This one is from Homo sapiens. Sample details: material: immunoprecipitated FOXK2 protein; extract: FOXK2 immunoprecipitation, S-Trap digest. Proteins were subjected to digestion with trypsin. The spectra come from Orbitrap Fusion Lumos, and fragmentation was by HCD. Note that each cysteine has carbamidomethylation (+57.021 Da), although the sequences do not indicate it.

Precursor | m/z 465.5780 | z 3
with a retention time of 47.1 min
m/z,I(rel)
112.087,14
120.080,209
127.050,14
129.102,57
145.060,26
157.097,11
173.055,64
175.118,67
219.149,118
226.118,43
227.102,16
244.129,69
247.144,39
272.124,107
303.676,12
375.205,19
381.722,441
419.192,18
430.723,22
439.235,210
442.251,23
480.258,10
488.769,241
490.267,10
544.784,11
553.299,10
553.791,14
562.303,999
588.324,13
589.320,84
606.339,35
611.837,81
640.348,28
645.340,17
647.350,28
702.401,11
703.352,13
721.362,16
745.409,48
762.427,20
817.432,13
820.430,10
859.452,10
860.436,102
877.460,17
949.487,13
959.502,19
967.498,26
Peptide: N[Deamidated]GVFVDGVFQRR
Probability: 0.99
Could also be: none
Modified residues: deamidation on N1 | Chemical formula: C62H95N19O18 | Calculated mass: 1393.7102 Da | Precursor error: +1.4 ppm | Cleavages seen: 8 of 11 | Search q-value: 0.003 | Species: Homo sapiens | Measured neutral mass: 1393.712 Da
Identified fragments: [(112.087, "R-NH3 immonium"), (120.080, "F immonium"), (129.102, "internal GV-CO"), (145.060, "a2"), (157.097, "internal GV"), (173.055, "b2"), (175.118, "y1"), (219.149, "internal VF-CO"), (244.129, "a3"), (247.144, "internal VF"), (272.124, "b3"), (303.676, "y4++"), (375.205, "y9+++"), (381.722, "y6++"), (419.192, "b4"), (430.723, "y7-NH3++"), (439.235, "y7++"), (442.251, "y3-NH3"), (480.258, "y8-NH3++"), (488.769, "y8++"), (553.299, "y9-H2O++"), (553.791, "y9-NH3++"), (562.303, "y9++"), (589.320, "y4-NH3"), (611.837, "y10++"), (640.348, "y11++"), (745.409, "y6-NH3"), (859.452, "y7-H2O"), (860.436, "y7-NH3"), (877.460, "y7"), (959.502, "y8-NH3")]